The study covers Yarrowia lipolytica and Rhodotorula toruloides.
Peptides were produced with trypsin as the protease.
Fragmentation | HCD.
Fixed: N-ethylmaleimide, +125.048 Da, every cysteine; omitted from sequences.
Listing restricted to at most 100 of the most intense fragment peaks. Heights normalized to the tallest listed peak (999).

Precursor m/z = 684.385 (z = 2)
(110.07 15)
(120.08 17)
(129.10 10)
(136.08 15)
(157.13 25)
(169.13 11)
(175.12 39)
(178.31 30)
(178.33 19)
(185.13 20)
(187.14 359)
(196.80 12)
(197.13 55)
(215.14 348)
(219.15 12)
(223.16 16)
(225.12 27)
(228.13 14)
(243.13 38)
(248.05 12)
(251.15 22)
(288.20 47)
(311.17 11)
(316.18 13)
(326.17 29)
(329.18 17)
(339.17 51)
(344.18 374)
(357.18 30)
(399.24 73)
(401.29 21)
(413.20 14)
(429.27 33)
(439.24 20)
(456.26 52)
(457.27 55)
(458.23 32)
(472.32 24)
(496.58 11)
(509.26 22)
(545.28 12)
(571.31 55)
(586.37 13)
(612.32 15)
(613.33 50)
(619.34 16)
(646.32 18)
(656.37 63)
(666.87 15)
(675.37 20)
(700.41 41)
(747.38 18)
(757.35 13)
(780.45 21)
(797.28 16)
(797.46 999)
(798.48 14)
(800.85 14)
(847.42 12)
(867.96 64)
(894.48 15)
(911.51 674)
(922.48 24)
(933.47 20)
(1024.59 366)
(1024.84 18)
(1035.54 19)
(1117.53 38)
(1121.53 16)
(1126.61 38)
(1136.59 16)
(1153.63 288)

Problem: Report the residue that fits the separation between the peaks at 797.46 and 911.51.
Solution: Taking the difference yields 114.05, in agreement with asparagine (N), residue mass 114.04.

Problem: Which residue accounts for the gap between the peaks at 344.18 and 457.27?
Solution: Gap: 113.09 | Match: leucine or isoleucine (L/I) | Residue mass: 113.08

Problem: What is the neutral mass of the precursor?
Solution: 1366.755 Da, calculated as (m/z − 1.00728) × 2.

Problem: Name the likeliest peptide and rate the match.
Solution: TLEINPNNAIIR [almost certain]

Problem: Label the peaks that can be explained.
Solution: [(175.12, "y1 +R"), (288.20, "y2 +I"), (401.29, "y3 +I"), (472.32, "y4 +A"), (586.37, "y5 +N"), (700.41, "y6 +N"), (797.46, "y7 +P"), (399.24, "y7 2+"), (911.51, "y8 +N"), (456.26, "y8 2+"), (1024.59, "y9 +I"), (1153.63, "y10 +E"), (215.14, "b2 +TL"), (344.18, "b3 +E"), (457.27, "b4 +I"), (571.31, "b5 +N"), (894.48, "y8-NH3"), (197.13, "b2-H2O"), (326.17, "b3-H2O"), (187.14, "a2"), (316.18, "a3"), (429.27, "a4"), (157.13, "internal-AI-CO"), (185.13, "internal-AI"), (225.12, "internal-LE-H2O"), (228.13, "internal-IN"), (243.13, "internal-LE"), (339.17, "internal-EIN-H2O"), (357.18, "internal-EIN")]

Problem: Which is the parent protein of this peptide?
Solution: Hsp90 protein-domain containing protein (AAT19DRAFT_11492, A0A2S9ZWY4, Rhodotorula toruloides), residues 700 to 711; it is shared, with other genes numbering 3.

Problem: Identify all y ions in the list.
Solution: y1, y2, y3, y4, y5, y6, y7, y8, y9 and y10.

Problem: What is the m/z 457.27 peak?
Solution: The annotation at m/z 457.27 is b4, which stands for the first 4 residues (TLEI), charge 1+.